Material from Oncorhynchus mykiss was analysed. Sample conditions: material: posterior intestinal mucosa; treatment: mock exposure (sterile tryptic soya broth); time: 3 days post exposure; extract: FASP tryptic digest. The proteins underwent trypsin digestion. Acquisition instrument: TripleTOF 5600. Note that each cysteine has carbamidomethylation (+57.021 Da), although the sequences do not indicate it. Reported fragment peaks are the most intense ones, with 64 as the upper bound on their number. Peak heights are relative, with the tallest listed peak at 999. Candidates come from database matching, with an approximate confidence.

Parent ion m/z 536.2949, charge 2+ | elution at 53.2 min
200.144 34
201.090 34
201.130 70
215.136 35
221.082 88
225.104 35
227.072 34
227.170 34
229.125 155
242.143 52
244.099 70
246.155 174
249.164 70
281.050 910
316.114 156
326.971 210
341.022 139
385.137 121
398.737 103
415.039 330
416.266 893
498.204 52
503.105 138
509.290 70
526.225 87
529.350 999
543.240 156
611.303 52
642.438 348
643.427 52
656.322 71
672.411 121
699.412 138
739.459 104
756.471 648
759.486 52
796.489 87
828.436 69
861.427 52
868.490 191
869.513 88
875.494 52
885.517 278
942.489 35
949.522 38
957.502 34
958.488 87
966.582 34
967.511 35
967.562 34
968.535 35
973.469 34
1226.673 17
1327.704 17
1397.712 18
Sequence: DAENLIGLAR (prob. 0.99)
Molecular formula: C45H78N14O16 | Monoisotopic mass: 1070.5720 Da | Precursor error: +3.0 ppm | Explained intensity: 52% | Bonds covered: 6 of 9 | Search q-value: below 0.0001 | Observed mass: 1070.575 Da
Marked peaks:
ion	m/z
y2+	246.155
y4+	416.266
y5+	529.350
y6+	642.438
y7+	756.471
y8+	885.517
b3+	316.114
b5+	543.240
b6+	656.322
y2-NH3+	229.125
y7-NH3+	739.459
y8-NH3+	868.490